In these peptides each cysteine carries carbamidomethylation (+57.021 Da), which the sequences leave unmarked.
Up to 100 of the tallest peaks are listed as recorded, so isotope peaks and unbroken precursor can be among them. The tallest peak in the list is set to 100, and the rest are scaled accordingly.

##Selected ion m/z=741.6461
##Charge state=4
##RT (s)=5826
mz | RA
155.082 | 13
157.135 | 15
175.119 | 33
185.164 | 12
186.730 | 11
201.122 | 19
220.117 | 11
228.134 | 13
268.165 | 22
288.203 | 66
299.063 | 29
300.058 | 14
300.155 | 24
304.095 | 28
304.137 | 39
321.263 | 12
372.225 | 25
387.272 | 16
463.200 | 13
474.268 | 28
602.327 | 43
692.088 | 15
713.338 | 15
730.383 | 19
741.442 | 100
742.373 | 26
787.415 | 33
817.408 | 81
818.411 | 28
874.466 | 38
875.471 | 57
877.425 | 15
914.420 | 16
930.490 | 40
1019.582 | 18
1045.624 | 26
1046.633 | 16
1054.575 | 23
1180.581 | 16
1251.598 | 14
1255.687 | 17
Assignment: LSKEETVLATVQALQTASYLSQQADLR (high)
Mods: none; Monoisotopic mass: 2962.5611 Da; Precursor mass error: -2.0 ppm; Intensity explained: 42%; Cleavages seen: 10 of 26; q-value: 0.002; Source protein: Dolichyl-diphosphooligosaccharide--protein glycosyltransferase subunit 2 (RPN2, Q3SZI6); Protein positions: 152-178
Peak assignments:
m/z 175.12: y1
m/z 288.20: y2
m/z 474.27: y4
m/z 602.33: y5
m/z 730.38: y6
m/z 817.41: y7
m/z 930.49: y8
m/z 1180.58: y10
m/z 201.12: b2
m/z 787.42: b7
m/z 1054.58: b10-H2O
m/z 228.13: internal VQ
m/z 300.16: internal ADL
m/z 818.41: y7 iso1

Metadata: Sample from Bos taurus. Experimental condition: material: anterior pituitary; treatment: high plane of nutrition; time: 21 weeks of age. Proteins were subjected to digestion with trypsin. The instrument was Q Exactive HF, and the fragmentation method was HCD.